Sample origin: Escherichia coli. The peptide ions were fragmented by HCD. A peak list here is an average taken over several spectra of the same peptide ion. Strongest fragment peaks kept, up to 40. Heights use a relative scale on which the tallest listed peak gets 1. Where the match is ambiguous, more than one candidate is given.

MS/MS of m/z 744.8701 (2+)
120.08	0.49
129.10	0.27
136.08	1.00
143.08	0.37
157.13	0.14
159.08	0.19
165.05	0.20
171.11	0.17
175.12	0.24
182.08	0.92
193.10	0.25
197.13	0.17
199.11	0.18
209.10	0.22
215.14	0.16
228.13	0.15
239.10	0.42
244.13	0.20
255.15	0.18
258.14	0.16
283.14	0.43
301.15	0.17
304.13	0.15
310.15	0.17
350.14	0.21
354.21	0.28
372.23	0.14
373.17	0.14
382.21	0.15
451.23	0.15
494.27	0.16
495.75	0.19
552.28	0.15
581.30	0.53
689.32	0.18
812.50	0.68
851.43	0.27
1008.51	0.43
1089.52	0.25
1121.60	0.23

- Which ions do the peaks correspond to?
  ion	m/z
y1 +Y	182.08
y2 +G	239.10
y6	689.32
y10	1089.52
b2 +AA	143.08
b3 +T	244.13
b4 +G	301.15
b11	1008.51
b12 +I	1121.60
y3-H2O	350.14
b4-H2O	283.14
b5-H2O	382.21
b11-H2O^2	495.75
TG internal	159.08
LT-H2O internal	197.13
HA internal	209.10
LT internal	215.14
TGV internal	258.14
THA internal	310.15
TGVD internal	373.17
HAIE internal	451.23
imm Y	136.08

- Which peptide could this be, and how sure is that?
  AATGVDALTHAIEGY, probability 99%

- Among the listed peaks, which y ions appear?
  y1, y2, y6 and y10.

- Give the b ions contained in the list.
  b2, b3, b4, b11 and b12.

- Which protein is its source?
  Lactaldehyde reductase (fucO, P0A9S1), residues 190 to 204.

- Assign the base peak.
  m/z 136.08 is assigned as imm Y, that is, the immonium ion of tyrosine.